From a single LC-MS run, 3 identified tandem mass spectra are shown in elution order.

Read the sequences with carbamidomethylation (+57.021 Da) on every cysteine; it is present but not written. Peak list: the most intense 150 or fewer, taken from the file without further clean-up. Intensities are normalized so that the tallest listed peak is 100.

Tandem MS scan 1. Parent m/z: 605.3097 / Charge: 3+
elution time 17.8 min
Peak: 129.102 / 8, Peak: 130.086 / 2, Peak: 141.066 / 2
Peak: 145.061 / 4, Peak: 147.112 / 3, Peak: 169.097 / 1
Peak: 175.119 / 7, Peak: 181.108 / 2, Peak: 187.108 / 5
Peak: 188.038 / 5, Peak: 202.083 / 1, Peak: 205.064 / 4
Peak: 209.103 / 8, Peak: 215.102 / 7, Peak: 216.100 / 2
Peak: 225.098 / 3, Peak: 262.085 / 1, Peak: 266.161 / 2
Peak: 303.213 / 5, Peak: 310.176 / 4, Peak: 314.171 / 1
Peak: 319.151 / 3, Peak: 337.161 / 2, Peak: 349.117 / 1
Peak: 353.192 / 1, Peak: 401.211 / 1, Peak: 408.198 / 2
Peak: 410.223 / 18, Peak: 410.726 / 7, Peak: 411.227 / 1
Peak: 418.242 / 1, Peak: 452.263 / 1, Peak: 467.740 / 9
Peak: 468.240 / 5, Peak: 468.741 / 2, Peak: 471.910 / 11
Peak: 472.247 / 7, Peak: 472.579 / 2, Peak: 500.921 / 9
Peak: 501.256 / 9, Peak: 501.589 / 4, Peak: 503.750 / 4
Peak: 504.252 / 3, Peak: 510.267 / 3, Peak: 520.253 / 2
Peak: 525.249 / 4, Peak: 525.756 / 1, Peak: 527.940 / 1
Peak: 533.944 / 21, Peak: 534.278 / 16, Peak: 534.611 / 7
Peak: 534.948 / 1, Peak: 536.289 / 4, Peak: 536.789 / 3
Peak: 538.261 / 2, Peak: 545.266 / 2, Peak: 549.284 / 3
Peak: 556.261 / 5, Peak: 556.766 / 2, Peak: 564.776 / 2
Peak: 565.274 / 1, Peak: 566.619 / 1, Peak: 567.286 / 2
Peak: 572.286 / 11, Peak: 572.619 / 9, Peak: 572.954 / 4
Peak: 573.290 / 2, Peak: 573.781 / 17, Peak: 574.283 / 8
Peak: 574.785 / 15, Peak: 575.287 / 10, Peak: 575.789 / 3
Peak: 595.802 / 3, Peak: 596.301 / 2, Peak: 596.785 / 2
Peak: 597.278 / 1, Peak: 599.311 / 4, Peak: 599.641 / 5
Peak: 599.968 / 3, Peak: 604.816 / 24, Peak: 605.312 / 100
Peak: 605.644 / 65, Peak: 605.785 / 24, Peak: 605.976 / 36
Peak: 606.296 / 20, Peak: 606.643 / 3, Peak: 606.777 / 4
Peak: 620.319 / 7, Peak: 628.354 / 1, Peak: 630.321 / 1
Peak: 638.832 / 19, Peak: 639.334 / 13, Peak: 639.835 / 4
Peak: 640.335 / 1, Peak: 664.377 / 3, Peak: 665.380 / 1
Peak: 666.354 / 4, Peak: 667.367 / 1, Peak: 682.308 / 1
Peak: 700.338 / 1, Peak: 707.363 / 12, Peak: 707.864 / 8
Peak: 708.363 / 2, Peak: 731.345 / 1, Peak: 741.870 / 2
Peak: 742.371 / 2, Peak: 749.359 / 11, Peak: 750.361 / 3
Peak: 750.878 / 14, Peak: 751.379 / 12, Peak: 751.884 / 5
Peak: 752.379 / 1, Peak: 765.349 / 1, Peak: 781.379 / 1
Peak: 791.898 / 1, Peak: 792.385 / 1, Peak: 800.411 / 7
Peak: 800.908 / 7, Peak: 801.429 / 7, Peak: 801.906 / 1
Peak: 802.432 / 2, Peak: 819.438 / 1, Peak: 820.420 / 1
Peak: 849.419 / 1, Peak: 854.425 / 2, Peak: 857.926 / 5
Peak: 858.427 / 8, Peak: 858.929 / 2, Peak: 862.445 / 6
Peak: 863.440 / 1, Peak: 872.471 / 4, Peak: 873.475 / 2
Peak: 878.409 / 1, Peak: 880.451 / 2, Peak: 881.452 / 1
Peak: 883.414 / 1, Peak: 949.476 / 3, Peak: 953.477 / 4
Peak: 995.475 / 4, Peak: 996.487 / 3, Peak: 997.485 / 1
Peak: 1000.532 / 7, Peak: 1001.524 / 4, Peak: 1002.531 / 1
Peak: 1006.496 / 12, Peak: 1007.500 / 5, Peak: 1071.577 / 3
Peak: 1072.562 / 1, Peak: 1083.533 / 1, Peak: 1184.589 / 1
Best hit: VDVSHKVDDSSGSIGRR
Probability correct: 0.99
Matched peaks: y1 (175.119) | a2 (187.108) | b2 (215.102) | b3 (314.171) | SHK internal (353.192) | y8++ (410.223) | y8++ M+1 (410.726) | y8++ M+2 (411.227) | VSHK internal (452.263) | y9++ (467.740) | y9++ M+1 (468.240) | y9++ M+2 (468.741) | y14+++ (500.921) | y14+++ M+1 (501.256) | y14+++ M+2 (501.589) | a5 (510.267) | b5-H2O (520.253) | y10++ (525.249) | y15+++ (533.944) | y15+++ M+1 (534.278) | y15+++ M+2 (534.611) | y15+++ M+3 (534.948) | b5 (538.261) | y16+++ (572.286) | y16+++ M+1 (572.619) | y16+++ M+2 (572.954) | y16+++ M+3 (573.290) | parent-H2O+++ (599.311) | parent-NH3+++ (599.641) | parent+++ (605.312) | parent+++ M+1 (605.644) | parent+++ M+2 (605.976) | y6-NH3 (628.354) | y12-NH3++ (630.321) | y12++ (638.832) | y12++ M+1 (639.334) | y12++ M+2 (639.835) | y12++ M+3 (640.335) | b6 (666.354) | y13++ (707.363) | y13++ M+1 (707.864) | y13++ M+2 (708.363) | y14-H2O++ (741.870) | y14-NH3++ (742.371) | y14++ (750.878) | y14++ M+1 (751.379) | y14++ M+2 (751.884) | y14++ M+3 (752.379) | y15-NH3++ (791.898) | y15++ (800.411) | y15++ M+1 (800.908) | y8-H2O (801.429) | y8-H2O M+1 (802.432) | y8 (819.438) | y16-NH3++ (849.419) | y16++ (857.926) | y16++ M+1 (858.427) | y16++ M+2 (858.929) | b8-H2O (862.445) | b8 (880.451) | b8 M+1 (881.452) | b9 (995.475) | b9 M+1 (996.487) | b9 M+2 (997.485)
Looks chimeric with: GM[Oxidation]GSIEAMDRK/2 at m/z 605.78, with y1 (147.112) | b2 (205.064) | b3 (262.085) | y2 (303.213) | b4 (349.117) | y3 (418.242) | y4 (549.284) | y5 (620.319) | y6 (749.359) | y8 (949.476) | y9 (1006.496)

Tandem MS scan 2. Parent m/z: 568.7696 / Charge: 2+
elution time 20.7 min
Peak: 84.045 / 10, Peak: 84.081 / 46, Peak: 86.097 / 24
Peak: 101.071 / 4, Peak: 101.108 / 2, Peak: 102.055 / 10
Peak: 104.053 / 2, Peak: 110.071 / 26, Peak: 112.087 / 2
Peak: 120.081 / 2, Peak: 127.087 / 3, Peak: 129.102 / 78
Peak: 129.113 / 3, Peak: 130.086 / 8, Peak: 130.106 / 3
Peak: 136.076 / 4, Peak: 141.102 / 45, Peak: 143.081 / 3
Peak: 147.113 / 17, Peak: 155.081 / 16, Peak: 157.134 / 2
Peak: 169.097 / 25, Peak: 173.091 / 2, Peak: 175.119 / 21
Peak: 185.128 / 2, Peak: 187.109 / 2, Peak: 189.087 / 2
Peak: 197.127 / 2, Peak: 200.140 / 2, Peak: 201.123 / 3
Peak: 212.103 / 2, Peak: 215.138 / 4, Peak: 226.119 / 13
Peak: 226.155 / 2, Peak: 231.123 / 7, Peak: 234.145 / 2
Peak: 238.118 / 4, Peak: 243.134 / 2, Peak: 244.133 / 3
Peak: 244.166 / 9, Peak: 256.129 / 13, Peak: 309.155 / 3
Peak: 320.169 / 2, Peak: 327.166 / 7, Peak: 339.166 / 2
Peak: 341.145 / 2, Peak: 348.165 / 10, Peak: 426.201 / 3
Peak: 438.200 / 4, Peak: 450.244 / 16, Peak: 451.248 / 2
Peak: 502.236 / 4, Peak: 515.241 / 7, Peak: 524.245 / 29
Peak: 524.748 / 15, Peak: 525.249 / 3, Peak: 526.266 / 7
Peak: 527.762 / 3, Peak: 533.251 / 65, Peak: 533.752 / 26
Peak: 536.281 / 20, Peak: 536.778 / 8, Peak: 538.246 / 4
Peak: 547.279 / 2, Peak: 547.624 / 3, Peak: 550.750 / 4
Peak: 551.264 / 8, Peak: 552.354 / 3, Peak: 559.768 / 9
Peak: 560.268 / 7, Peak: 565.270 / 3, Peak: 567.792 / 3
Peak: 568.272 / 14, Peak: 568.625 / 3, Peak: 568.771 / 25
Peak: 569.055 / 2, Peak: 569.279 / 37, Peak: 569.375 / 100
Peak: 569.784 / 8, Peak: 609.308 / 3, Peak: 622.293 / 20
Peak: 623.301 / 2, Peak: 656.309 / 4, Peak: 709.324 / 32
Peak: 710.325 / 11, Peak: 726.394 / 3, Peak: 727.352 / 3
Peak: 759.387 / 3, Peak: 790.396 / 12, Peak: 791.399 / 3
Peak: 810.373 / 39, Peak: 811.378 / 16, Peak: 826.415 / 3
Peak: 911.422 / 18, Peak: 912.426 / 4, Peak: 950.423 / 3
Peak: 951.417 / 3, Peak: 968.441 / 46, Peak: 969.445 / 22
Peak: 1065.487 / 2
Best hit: APGTTSGDFQR
Probability correct: 0.99
Matched peaks: immonium Q-NH3 (84.045) | immonium Q (101.071) | immonium R-NH3 (112.087) | immonium F (120.081) | PG-CO internal (127.087) | immonium R (129.113) | a2 (141.102) | PG internal (155.081) | b2 (169.097) | y1 (175.119) | TS internal (189.087) | b3 (226.119) | PGT-H2O internal (238.118) | PGT internal (256.129) | b4-H2O (309.155) | b4 (327.166) | y3 (450.244) | y3 M+1 (451.248) | b6 (515.241) | y10-H2O++ (524.245) | y10-H2O++ M+1 (524.748) | y10-H2O++ M+2 (525.249) | y10++ (533.251) | y10++ M+1 (533.752) | parent-H2O++ (559.768) | parent-H2O++ M+1 (560.268) | y4 (565.270) | parent++ (568.771) | y5 (622.293) | y5 M+1 (623.301) | y6 (709.324) | y6 M+1 (710.325) | y7 (810.373) | y7 M+1 (811.378) | y8 (911.422) | y8 M+1 (912.426) | y9-H2O (950.423) | y9-NH3 (951.417) | y9 (968.441) | y9 M+1 (969.445) | y10 (1065.487)
Looks chimeric with: KHALLEADVASHQER/3 at m/z 568.63, with y4 (569.279) | y5 (656.309) | y6 (727.352) | y7 (826.415)

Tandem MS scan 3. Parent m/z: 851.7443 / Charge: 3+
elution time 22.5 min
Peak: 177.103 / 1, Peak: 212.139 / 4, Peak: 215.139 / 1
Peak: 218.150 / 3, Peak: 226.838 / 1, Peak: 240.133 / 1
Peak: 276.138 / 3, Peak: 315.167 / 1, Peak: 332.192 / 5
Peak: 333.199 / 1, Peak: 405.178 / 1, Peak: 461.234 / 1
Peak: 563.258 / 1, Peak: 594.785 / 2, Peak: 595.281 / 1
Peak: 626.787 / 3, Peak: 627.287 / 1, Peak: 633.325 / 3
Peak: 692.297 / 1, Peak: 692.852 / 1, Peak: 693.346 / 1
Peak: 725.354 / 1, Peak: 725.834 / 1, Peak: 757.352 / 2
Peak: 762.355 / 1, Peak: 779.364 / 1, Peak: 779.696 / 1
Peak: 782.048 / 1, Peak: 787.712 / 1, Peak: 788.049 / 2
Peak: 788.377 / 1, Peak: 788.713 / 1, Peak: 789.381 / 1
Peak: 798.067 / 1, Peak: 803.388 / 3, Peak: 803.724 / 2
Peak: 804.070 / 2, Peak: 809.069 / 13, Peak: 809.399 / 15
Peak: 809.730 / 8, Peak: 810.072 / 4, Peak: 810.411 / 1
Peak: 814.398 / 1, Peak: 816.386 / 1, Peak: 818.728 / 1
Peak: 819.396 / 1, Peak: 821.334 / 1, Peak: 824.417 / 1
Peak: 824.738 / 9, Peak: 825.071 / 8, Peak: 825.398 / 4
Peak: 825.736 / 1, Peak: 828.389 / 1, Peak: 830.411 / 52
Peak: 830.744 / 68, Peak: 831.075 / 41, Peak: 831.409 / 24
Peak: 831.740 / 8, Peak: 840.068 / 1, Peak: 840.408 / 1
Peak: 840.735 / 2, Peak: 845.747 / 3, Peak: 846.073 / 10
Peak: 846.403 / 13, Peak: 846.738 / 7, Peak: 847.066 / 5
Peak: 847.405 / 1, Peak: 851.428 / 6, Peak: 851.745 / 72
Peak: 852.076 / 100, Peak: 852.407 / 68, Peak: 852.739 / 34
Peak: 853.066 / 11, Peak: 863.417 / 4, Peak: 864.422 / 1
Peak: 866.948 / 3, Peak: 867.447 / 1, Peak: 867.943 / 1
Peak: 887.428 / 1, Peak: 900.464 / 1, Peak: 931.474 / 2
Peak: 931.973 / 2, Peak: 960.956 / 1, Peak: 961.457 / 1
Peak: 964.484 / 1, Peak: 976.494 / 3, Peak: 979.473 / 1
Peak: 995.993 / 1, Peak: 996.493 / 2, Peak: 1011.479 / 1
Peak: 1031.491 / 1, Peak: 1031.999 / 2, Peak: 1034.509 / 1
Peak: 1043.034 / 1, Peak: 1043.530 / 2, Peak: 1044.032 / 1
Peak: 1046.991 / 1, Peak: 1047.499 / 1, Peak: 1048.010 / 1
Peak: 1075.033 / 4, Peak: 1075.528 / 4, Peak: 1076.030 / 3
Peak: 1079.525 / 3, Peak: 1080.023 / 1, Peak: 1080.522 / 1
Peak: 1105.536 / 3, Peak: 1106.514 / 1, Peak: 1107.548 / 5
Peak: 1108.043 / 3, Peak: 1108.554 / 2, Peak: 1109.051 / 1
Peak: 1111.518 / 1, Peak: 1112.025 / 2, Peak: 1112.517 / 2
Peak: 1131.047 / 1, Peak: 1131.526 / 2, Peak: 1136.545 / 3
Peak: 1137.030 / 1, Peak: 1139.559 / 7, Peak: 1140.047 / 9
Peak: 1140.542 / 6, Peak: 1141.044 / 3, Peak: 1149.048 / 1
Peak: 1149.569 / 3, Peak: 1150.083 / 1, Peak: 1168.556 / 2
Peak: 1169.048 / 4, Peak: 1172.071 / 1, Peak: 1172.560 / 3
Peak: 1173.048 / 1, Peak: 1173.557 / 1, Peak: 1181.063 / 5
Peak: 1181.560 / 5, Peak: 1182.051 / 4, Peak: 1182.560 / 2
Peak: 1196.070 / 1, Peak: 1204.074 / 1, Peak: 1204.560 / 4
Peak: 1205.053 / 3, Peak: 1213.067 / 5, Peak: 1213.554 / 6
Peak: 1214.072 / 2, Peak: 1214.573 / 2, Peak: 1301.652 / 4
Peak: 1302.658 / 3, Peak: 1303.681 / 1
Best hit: KM[Oxidation]ESAEEM[Oxidation]RKPVELTETAENAK
Probability correct: 0.99
Matched peaks: b2-CH4SO (212.139) | y2 (218.150) | b2 (276.138) | y3-NH3 (315.167) | y3 (332.192) | b3 (405.178) | y4 (461.234) | b5 (563.258) | b10++ (626.787) | b10++ M+1 (627.287) | y6 (633.325) | b6 (692.297) | y7 (762.355) | b7 (821.334) | parent-CH4SO+++ (830.411) | parent-CH4SO+++ M+1 (830.744) | parent-CH4SO+++ M+2 (831.075) | parent-CH4SO+++ M+3 (831.409) | parent-H2O+++ (845.747) | parent-NH3+++ (846.073) | parent-NH3+++ M+1 (846.403) | parent-NH3+++ M+2 (846.738) | parent-NH3+++ M+3 (847.066) | parent+++ (851.745) | parent+++ M+1 (852.076) | parent+++ M+2 (852.407) | parent+++ M+3 (852.739) | y8 (863.417) | y8 M+1 (864.422) | y15++ (866.948) | y15++ M+1 (867.447) | y15++ M+2 (867.943) | b15-H2O++ (887.428) | y16++ (931.474) | y16++ M+1 (931.973) | b16++ (960.956) | b16++ M+1 (961.457) | y9 (976.494) | y17++ (995.993) | y17++ M+1 (996.493) | b17++ (1011.479) | y18++ (1031.491) | y18++ M+1 (1031.999) | y19-CH4SO++ (1043.034) | y19-CH4SO++ M+1 (1043.530) | y19-CH4SO++ M+2 (1044.032) | b18++ (1046.991) | b18++ M+1 (1047.499) | y19++ (1075.033) | y19++ M+1 (1075.528) | y19++ M+2 (1076.030) | y10 (1105.536) | y20-CH4SO++ (1107.548) | y20-CH4SO++ M+1 (1108.043) | b19++ (1111.518) | b19++ M+1 (1112.025) | b19++ M+2 (1112.517) | y20-NH3++ (1131.047) | y20++ (1139.559) | b20++ (1168.556) | b20++ M+1 (1169.048) | y21-CH4SO++ (1181.063) | y21-CH4SO++ M+1 (1181.560) | y21-CH4SO++ M+2 (1182.051) | y21-CH4SO++ M+3 (1182.560) | b21++ (1204.074) | y21-NH3++ (1204.560) | y21-NH3++ M+1 (1205.053) | y21++ (1213.067) | y12 (1301.652) | y12 M+1 (1302.658)

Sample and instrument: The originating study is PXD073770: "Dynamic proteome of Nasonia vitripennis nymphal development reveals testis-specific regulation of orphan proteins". Species: Nasonia vitripennis. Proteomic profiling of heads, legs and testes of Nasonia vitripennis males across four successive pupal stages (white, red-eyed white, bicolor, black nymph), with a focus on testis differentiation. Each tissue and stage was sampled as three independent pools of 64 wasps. Protein digestion was performed with trypsin. Measurements were performed with Q Exactive HF as the instrument.